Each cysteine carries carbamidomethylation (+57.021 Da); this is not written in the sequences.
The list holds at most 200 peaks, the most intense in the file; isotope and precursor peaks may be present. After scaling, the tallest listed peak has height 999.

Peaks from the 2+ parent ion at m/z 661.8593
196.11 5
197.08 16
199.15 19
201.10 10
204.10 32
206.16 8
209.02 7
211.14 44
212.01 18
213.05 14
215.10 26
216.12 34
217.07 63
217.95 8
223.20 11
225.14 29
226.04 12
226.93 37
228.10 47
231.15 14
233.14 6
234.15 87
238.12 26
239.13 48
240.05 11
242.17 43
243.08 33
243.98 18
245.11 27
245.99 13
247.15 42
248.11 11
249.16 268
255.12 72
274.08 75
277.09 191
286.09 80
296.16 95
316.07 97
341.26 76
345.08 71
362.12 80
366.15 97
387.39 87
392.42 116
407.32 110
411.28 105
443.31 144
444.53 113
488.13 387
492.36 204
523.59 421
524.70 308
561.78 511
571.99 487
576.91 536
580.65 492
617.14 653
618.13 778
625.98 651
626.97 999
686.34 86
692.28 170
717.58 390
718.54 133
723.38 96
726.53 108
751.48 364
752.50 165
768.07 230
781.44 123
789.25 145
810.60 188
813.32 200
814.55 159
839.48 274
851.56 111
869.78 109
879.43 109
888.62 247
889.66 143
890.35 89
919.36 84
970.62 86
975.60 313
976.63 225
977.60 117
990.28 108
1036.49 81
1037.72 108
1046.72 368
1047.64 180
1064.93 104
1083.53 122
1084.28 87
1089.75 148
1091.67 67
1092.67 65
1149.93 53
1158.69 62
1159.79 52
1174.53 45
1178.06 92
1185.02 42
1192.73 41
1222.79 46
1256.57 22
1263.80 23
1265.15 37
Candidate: YLASHLQYLSK
Conf.: secure
Modified residues: none; Molecular formula: C62H95N15O17; Calculated mass: 1321.7030 Da; Mass error: +0.8 ppm; Share of listed intensity explained: 26%; Bond coverage: 7 of 10; Order not shown by the fragments: L6-Q7, Y8-L9, S10-K11
Labelled peaks: y10++ (580.65); y8++ (488.13); y9 (1046.72); y6 (751.48); y8 (975.60); a2 (249.16); y7 (888.62); y4-H2O (492.36); b7 (813.32); b2 (277.09); y9 isotope (1047.64); y6 isotope (752.50); b9 (1089.75); y7 isotope (889.66); a4 or b7++ (407.32); y2 (234.15); y2-NH3 (217.07); b10-H2O (1158.69); y2-H2O (216.12)

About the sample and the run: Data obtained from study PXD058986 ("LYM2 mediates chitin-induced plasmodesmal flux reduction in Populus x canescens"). This sample is of Populus tremula x Populus alba origin. The digest was prepared with trypsin. Measured on LTQ Orbitrap Velos. Low-resolution MS/MS; allow 0.5 m/z on fragment masses.